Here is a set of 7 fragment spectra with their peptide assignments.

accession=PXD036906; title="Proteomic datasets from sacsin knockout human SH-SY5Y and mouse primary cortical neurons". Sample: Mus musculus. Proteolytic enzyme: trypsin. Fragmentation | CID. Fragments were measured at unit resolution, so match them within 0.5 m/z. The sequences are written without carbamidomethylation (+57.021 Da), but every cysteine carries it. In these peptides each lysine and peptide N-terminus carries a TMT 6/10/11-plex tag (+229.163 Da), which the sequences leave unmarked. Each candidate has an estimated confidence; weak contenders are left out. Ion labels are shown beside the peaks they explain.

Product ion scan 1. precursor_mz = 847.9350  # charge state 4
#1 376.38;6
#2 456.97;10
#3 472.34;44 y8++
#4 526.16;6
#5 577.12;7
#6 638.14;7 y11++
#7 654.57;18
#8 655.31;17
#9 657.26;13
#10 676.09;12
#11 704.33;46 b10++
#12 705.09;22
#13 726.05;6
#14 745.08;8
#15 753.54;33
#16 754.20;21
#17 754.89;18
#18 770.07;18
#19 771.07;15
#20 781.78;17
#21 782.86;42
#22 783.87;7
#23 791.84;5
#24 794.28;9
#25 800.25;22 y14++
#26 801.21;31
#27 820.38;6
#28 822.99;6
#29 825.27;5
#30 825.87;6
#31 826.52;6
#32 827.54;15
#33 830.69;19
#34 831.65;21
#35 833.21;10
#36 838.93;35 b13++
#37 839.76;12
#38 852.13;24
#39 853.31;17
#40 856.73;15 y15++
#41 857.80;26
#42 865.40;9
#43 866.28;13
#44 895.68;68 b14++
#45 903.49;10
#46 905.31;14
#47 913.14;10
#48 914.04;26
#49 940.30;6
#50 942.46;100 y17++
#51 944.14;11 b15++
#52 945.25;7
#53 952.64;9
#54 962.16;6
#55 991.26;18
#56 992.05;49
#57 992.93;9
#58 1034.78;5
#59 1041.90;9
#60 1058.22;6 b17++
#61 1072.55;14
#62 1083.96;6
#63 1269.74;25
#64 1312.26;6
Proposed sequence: VTFFQPDDEVVGILPLDSEDPGLCEVIR
Reliability: fairly high
Also possible: -
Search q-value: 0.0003

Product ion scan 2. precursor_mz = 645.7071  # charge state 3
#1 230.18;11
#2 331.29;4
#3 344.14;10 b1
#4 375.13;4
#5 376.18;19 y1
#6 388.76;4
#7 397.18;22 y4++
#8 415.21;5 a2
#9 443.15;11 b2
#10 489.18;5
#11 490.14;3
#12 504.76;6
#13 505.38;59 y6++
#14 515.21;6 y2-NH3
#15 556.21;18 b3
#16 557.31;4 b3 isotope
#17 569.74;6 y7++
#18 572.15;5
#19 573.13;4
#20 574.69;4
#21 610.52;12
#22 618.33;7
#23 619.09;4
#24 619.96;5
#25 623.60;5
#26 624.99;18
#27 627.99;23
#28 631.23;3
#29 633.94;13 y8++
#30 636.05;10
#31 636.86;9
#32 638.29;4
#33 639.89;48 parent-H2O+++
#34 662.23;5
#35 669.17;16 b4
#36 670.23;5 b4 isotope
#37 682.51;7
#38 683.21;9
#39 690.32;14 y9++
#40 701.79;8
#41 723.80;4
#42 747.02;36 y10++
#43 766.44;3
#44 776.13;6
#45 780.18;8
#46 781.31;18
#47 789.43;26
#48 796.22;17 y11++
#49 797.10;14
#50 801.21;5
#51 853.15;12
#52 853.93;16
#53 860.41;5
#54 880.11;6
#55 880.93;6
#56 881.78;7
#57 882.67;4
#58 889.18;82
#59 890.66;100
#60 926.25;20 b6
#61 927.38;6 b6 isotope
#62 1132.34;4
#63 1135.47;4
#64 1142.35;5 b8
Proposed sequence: NVLIQESENFRK
Reliability: high
Also possible: -
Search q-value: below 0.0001

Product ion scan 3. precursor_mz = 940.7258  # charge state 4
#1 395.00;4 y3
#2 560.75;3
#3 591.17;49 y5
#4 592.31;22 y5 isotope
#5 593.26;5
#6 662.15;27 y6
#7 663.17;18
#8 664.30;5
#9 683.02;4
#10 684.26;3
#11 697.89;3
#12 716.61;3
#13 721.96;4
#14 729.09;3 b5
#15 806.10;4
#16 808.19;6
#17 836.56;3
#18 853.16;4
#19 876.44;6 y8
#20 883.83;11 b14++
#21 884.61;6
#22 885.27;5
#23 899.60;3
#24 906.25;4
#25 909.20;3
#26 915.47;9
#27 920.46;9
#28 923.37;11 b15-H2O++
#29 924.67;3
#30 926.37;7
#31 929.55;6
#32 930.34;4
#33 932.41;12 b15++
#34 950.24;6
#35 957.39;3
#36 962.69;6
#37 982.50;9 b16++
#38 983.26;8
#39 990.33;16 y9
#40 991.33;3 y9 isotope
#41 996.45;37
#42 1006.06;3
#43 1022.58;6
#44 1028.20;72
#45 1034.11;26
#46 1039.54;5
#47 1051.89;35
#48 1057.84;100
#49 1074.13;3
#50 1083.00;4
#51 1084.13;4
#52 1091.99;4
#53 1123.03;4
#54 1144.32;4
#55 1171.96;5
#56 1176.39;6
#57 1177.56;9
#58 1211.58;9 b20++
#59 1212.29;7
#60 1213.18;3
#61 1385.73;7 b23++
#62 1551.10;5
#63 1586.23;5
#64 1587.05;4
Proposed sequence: SDPSLGLLEDQPERPVNSWASDFNTLAPVYGR
Reliability: fairly high
Also possible: -
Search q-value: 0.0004

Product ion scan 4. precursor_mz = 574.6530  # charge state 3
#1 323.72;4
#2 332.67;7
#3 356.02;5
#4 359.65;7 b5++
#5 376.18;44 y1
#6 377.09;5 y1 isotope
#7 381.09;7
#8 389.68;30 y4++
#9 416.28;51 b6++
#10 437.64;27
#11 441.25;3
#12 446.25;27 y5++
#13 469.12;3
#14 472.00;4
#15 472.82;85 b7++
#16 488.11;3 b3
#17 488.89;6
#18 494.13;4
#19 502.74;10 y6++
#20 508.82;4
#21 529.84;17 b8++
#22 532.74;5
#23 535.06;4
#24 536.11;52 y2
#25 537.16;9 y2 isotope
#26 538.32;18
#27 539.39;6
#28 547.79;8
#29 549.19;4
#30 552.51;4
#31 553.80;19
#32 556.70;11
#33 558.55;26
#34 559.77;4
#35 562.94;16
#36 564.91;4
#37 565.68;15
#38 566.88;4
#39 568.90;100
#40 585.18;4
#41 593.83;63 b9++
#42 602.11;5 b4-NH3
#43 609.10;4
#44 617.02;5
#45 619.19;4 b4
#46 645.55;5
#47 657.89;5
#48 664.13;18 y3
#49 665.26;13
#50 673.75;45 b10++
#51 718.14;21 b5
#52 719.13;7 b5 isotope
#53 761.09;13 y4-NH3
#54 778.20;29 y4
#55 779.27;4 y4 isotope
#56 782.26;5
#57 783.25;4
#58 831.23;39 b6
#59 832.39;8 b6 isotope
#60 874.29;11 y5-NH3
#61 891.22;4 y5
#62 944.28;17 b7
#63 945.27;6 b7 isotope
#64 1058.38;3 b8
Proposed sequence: NSGMVILNQCK
Reliability: high
Also possible: -
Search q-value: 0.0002

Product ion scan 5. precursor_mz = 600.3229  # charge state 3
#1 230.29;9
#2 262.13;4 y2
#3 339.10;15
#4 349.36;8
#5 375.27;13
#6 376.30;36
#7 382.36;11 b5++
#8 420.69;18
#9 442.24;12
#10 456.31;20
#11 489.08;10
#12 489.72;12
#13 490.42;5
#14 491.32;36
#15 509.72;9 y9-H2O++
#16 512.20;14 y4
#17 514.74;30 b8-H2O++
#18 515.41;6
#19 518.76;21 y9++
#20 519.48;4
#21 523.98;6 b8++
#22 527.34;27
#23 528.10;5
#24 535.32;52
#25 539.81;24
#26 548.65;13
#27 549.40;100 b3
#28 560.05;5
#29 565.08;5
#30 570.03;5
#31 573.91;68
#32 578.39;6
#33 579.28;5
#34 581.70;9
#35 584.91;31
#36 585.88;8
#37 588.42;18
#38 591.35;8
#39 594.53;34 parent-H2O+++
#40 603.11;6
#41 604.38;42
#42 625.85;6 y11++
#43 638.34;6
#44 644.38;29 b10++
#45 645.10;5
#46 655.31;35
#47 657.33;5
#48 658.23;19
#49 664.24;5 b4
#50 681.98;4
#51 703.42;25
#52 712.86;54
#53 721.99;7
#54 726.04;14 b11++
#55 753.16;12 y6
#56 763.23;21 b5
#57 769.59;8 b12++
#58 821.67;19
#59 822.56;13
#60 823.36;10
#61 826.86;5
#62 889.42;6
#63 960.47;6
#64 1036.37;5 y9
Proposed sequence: AFTDVPSVQIYSSR
Reliability: high
Also possible: -
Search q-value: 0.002

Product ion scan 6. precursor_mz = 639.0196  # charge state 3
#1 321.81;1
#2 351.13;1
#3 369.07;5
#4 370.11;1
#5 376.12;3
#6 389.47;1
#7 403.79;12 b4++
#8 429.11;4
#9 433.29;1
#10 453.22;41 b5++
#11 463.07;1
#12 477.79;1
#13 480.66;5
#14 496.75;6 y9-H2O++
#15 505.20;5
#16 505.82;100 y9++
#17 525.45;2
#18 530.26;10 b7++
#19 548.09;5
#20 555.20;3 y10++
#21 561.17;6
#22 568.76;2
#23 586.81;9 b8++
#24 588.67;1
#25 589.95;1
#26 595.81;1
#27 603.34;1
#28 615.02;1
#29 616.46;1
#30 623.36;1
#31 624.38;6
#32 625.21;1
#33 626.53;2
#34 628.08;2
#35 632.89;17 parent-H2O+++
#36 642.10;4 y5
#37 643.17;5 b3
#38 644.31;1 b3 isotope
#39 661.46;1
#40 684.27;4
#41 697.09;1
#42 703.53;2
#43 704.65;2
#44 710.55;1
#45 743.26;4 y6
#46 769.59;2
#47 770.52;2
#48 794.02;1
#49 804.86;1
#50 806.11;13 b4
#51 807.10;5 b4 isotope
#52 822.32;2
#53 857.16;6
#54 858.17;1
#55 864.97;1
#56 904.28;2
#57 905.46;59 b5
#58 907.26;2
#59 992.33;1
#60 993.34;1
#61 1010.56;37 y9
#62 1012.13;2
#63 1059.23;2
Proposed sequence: LWNYVPGLTPCLPR
Reliability: fairly high
Also possible: -
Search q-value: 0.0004

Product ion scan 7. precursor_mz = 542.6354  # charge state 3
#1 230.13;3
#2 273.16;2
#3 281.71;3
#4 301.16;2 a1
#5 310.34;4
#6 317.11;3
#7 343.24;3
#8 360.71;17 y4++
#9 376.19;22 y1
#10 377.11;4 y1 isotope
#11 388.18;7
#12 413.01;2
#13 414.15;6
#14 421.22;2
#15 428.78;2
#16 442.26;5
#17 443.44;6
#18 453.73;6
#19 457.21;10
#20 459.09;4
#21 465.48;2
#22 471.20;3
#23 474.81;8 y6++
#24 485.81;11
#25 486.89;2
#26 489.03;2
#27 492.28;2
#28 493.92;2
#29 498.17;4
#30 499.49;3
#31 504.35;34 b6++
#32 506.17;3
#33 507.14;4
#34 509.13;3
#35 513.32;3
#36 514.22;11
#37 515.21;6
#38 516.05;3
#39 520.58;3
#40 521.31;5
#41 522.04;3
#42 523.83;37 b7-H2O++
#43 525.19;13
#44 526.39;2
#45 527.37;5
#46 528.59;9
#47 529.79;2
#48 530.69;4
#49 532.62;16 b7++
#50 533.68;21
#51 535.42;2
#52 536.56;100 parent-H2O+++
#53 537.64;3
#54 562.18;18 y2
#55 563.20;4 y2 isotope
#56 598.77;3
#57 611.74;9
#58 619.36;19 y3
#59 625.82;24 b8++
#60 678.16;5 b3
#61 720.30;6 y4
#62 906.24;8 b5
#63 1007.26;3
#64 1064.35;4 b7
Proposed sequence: VWYPMTGWK
Reliability: high
Also possible: -
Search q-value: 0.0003